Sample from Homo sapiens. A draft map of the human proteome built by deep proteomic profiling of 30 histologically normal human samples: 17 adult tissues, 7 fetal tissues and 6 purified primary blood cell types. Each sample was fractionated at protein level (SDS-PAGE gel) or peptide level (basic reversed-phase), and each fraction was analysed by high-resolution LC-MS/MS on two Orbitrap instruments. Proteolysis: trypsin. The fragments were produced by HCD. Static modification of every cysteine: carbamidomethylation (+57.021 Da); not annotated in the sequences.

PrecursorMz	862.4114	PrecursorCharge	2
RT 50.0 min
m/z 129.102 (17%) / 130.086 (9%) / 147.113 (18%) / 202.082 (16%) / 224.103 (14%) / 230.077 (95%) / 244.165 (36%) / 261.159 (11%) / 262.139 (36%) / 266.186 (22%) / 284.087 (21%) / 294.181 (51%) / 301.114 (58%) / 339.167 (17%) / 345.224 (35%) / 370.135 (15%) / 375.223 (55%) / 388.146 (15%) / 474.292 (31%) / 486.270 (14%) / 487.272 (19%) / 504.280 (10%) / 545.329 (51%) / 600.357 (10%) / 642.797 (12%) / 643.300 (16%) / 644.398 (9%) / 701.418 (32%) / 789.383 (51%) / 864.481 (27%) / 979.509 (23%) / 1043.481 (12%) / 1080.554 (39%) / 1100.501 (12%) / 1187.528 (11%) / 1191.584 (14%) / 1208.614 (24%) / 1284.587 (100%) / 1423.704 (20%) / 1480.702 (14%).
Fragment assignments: 147.11 is y1 +K | 262.14 is y2 +D | 375.22 is y3 +L | 474.29 is y4 +V | 545.33 is y5 +A | 644.40 is y6 +V | 701.42 is y7 +G | 864.48 is y8 +Y | 979.51 is y9 +N[Deamidated] | 1080.55 is y10 +T | 1208.61 is y11 +Q | 1423.70 is y13 +SQ | 230.08 is b2 +ND | 301.11 is b3 +A | 388.15 is b4 +S | 129.10 is y1-H2O | 130.09 is y1-NH3 | 1191.58 is y11-NH3 | 284.09 is b3-NH3 | 370.14 is b4-H2O | 202.08 is a2
Sequence: NDASQQTN[Deamidated]YGVAVLDK, high
Molecular formula: C72H114N20O29
Cleavages seen: 14 of 15
Observed mass: 1722.808 Da